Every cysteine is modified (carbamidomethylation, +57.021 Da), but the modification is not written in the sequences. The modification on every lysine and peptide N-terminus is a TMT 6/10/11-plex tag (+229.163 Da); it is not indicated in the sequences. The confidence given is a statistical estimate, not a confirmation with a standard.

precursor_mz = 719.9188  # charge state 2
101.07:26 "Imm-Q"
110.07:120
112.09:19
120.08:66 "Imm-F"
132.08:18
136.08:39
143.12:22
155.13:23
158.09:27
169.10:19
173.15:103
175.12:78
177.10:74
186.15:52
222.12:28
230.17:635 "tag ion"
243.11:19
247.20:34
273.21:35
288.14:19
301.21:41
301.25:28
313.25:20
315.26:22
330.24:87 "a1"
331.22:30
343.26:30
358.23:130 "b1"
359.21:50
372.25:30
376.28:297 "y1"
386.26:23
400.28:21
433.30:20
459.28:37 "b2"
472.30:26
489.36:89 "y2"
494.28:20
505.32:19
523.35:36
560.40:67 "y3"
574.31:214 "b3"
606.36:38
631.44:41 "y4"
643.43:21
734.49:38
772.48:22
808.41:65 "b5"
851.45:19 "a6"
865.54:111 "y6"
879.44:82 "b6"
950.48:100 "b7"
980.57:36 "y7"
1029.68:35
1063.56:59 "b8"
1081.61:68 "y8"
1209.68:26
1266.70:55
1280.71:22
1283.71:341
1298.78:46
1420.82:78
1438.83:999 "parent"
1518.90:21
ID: QTDFSAALK
Probability: 99%
Next best: nothing close
PTMs: only the fixed ones | Molecular formula: C59[13C]8H109N13[15N]2O19 | Bond coverage: 7 of 8 | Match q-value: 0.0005 | Protein: NADH-quinone oxidoreductase (nuoG, Q0KCS4) | Residues: 347-355 | Taxon: Cupriavidus necator

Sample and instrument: The sample derives from Cupriavidus necator H16. Digestion protease: trypsin. Spectra from Q Exactive. The software merged each recognised isotope cluster into one peak at charge 1.